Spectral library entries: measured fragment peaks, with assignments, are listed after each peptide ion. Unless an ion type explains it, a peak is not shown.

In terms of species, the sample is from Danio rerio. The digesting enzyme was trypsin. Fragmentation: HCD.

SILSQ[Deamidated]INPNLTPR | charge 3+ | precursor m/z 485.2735
158.093=0.02 <y1-NH3>;
173.129=1.00 <a2>;
175.120=0.10 <y1>;
183.113=0.12 <b2-H2O>;
184.108=0.03 <internal NP-CO>;
189.087=0.05 <internal SQ[Deamidated]-CO>;
197.129=0.05 <internal LT-H2O>;
199.072=0.02 <internal SQ[Deamidated]-H2O>;
199.181=0.03 <internal IL-CO>;
201.124=0.36 <b2>;
212.103=0.13 <internal NP>;
215.140=0.04 <internal LT>;
217.083=0.09 <internal SQ[Deamidated]>;
227.176=0.03 <internal IL>;
228.135=0.05 <internal IN>;
255.145=0.05 <y2-NH3>;
272.172=0.16 <y2>;
296.197=0.02 <b3-H2O>;
312.156=0.15 <internal LSQ[Deamidated]-H2O>;
314.208=0.07 <b3>;
330.166=0.09 <internal LSQ[Deamidated]>;
340.690=0.07 <y6-NH3++>;
349.204=0.19 <y6++>;
373.220=0.13 <y3>;
383.230=0.02 <b4-H2O>;
444.210=0.03 <internal SQ[Deamidated]IN>;
468.295=0.02 <y4-H2O>;
512.274=0.06 <b5-H2O>;
530.282=0.03 <b5>;
583.323=0.05 <y5-NH3>;
600.348=0.19 <y5>;
680.375=0.07 <y6-NH3>;
697.400=0.60 <y6>;
794.420=0.03 <y7-NH3>;
811.444=0.18 <y7>;
924.531=0.07 <y8>;
1053.573=0.03 <y9>
Confidence: 0.99